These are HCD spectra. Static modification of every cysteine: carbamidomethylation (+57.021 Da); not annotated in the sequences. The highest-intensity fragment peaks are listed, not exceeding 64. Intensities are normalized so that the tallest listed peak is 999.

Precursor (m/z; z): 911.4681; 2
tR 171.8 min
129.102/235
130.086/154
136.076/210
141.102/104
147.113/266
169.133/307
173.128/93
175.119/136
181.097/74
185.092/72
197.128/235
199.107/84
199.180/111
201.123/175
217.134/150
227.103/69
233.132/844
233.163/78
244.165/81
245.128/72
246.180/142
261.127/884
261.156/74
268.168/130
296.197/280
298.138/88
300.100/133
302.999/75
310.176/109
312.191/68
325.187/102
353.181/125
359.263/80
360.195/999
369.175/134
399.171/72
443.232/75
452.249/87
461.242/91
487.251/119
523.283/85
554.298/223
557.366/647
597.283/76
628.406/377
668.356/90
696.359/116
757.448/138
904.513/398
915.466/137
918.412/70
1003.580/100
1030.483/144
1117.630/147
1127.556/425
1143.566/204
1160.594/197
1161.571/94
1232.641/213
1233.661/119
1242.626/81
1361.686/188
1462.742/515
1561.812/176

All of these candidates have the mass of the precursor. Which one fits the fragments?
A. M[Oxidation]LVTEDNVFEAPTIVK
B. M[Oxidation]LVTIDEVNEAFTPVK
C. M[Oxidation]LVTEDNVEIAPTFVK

Answer: A

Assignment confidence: 99%
Labelled peaks:
129.102  y1-H2O
130.086  y1-NH3
147.113  y1
173.128  int VT-CO
181.097  int PT-H2O
197.128  b2-CH4SO
199.107  int PT
201.123  int VT
233.132  a2
246.180  y2
261.127  b2
296.197  b3-CH4SO
298.138  int EAP
312.191  int PTI
359.263  y3
360.195  b3
443.232  b4-H2O
461.242  b4
557.366  y5
628.406  y6
757.448  y7
904.513  y8
918.412  b8
1003.580  y9
1117.630  y10
1232.641  y11
1361.686  y12
1462.742  y13
1561.812  y14